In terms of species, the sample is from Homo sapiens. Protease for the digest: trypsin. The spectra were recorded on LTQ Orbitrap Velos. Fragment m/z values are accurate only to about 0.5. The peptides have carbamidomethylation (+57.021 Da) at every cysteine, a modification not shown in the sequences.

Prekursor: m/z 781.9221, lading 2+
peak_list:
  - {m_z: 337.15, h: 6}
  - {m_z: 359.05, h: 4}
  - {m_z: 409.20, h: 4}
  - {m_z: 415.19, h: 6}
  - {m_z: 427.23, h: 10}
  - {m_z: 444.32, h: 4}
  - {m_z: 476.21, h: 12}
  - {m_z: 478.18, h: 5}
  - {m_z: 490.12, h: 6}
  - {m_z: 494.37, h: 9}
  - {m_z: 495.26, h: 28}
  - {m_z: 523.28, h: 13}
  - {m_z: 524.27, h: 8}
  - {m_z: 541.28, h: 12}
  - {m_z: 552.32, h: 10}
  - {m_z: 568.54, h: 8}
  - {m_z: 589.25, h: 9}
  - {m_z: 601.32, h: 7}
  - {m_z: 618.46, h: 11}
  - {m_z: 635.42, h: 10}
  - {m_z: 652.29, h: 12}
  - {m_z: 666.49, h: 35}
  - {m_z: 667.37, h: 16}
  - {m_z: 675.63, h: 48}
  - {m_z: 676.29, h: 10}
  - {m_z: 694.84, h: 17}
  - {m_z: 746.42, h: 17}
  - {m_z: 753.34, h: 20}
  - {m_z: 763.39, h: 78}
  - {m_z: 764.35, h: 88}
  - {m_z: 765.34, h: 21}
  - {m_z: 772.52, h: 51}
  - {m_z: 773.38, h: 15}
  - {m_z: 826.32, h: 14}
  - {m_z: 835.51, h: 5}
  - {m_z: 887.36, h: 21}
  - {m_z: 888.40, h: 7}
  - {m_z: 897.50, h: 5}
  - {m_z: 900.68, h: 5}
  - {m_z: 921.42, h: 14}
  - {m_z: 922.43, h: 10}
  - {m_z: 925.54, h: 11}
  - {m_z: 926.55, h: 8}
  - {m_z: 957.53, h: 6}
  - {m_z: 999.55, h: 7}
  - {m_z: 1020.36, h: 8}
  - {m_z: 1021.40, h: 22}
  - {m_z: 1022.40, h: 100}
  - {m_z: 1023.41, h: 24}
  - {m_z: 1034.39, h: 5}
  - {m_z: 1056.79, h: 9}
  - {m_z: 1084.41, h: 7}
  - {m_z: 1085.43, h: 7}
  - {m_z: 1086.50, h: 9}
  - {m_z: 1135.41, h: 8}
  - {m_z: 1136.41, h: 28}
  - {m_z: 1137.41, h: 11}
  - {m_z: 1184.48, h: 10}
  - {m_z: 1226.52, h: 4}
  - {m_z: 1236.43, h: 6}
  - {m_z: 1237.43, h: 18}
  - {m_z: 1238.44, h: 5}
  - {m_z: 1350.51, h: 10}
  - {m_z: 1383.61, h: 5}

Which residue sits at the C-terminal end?
The residue is lysine (K).

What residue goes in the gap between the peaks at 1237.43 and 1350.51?
The residue mass of leucine or isoleucine (L/I) is 113.08, which matches the gap of 113.08.

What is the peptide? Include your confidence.
IVLTNPVCTEVGEK[Label:2H(4)]
Match probability: 0.99
Other contenders: -

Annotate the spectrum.
y3	337.15
b4-18	409.20
b4	427.23
b5-18	523.28
b5	541.28
y6	666.49
y6 M+1	667.37
y12^2	675.63
precursor-18^2	772.52
y7	826.32
b8	897.50
y8	925.54
y8 M+1	926.55
y9	1022.40
y9 M+1	1023.41
y10	1136.41
y10 M+1	1137.41
b11	1226.52
y11	1237.43
y11 M+1	1238.44
y12	1350.51